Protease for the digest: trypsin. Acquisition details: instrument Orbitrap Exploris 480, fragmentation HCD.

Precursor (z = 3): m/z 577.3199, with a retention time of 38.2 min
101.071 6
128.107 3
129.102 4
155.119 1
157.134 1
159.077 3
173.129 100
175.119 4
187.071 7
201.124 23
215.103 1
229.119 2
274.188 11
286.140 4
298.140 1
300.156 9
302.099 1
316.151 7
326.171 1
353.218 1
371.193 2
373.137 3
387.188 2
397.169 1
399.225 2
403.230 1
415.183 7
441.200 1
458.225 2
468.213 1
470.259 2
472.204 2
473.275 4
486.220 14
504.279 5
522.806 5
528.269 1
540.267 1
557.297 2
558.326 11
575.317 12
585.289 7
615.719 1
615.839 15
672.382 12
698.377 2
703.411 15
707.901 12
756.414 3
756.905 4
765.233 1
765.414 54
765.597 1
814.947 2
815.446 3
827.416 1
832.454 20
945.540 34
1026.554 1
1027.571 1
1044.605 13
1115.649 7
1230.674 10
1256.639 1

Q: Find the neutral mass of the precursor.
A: The m/z less the proton mass (1.00728), all multiplied by 3, is 1728.938 Da.

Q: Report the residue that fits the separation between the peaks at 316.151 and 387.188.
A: The gap is 71.037, which matches alanine (A), residue mass 71.037.

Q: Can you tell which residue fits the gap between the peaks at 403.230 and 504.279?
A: Delta = 101.049; match: threonine (T) (residue mass 101.048).

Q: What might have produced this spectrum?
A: TVDALDAVLEKATEVR (confident)

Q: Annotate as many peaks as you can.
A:
  175.119 y_1 +R
  274.188 y_2 +V
  403.230 y_3 +E
  504.279 y_4 +T
  575.317 y_5 +A
  703.411 y_6 +K
  832.454 y_7 +E
  945.540 y_8 +L
  473.275 y_8²⁺
  1044.605 y_9 +V
  522.806 y_9²⁺
  1115.649 y_10 +A
  558.326 y_10²⁺
  1230.674 y_11 +D
  615.839 y_11²⁺
  672.382 y_12²⁺ +L
  707.901 y_13²⁺ +A
  765.414 y_14²⁺ +D
  814.947 y_15²⁺ +V
  201.124 b_2 +TV
  316.151 b_3 +D
  387.188 b_4 +A
  1027.571 y_9-NH3
  756.414 y_14-H2O²⁺
  756.905 y_14-NH3²⁺
  298.140 b_3-H2O
  173.129 a_2
  159.077 DA-CO internal
  187.071 DA internal
  215.103 VD internal
  229.119 LD internal
  286.140 VDA internal
  300.156 DAL internal
  371.193 ALDA internal
  399.225 VDAL internal
  415.183 DALD internal
  815.446 y_15²⁺ M+1

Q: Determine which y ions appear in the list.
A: y1, y2, y3, y4, y5, y6, y7, y8, y9, y10, y11, y12, y13, y14 and y15.

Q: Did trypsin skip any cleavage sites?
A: 1, on the C-terminal side of K11.

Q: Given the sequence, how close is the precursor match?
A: Computed m/z 577.3159, giving +7.0 ppm error.